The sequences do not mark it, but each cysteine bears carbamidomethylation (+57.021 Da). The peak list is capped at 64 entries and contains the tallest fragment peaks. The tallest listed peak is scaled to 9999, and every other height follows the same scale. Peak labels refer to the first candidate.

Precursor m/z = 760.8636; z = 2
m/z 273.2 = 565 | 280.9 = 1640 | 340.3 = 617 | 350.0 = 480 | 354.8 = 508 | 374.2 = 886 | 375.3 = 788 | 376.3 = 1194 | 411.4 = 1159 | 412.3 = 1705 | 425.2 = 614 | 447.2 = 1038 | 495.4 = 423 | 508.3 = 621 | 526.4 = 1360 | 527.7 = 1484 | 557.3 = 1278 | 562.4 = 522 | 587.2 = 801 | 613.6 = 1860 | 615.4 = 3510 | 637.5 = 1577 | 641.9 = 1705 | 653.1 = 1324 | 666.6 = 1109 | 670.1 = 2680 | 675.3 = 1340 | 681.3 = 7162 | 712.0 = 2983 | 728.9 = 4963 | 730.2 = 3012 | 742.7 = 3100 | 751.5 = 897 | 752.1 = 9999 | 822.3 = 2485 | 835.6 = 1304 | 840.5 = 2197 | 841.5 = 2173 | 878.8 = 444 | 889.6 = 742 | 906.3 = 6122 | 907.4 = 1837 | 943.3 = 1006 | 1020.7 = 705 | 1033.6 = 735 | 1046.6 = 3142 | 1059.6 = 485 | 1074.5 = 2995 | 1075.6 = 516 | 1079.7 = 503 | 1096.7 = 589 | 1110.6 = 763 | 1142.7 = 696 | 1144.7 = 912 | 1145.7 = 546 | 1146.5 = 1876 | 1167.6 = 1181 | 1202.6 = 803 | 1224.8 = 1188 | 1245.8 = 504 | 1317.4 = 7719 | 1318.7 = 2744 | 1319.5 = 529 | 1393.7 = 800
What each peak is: y4 = 376.3; y5 +A = 447.2; y7 +PA = 615.4; y10 +PGA = 840.5; y13 +GGR = 1110.6; y14 +G = 1167.6; y17²⁺ +GGG = 670.1; b9 = 681.3; b12 +PGA = 906.3; b14 +PA = 1074.5; b16 +AG = 1202.6; b17 +D = 1317.4; b8-NH3 = 508.3; parent-H2O²⁺ = 752.1; b12+i = 907.4; b14+i = 1075.6
Sequence: AE(-h2o)GGGGGGRPGAPAAGDGK, 0.85
Monoisotopic mass: 1519.7128 Da; Precursor mass error: -0.1 ppm; Intensity explained: 44%; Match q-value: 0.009; Protein match: Heterogeneous nuclear ribonucleoprotein U (HNRNPU, Q00839); Residues: 216-234; Organism: Homo sapiens; Observed mass: 1519.713 Da; Order taken from the database: A1-E2, G7-R9, P10-A12, P13-A14, G18-K19

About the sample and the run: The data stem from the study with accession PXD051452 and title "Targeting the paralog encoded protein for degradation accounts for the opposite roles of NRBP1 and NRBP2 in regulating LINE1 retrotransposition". The sample is from Homo sapiens. CHAPS lysis, anti-NRBP1/2 or IgG immunoprecipitation on Protein G Dynabeads, 4–12% Bis-Tris gel, in-gel trypsin digestion; nanoLC C18 on LTQ Orbitrap XL (TOP5) or Orbitrap Elite (TOP25), data-dependent acquisition. The sample: strain: MCF-7; material: cells; extract: immunoprecipitate, in-gel trypsin digest. Enzymatic digestion was performed using trypsin. Fragments were measured at unit resolution, so match them within 0.5 m/z.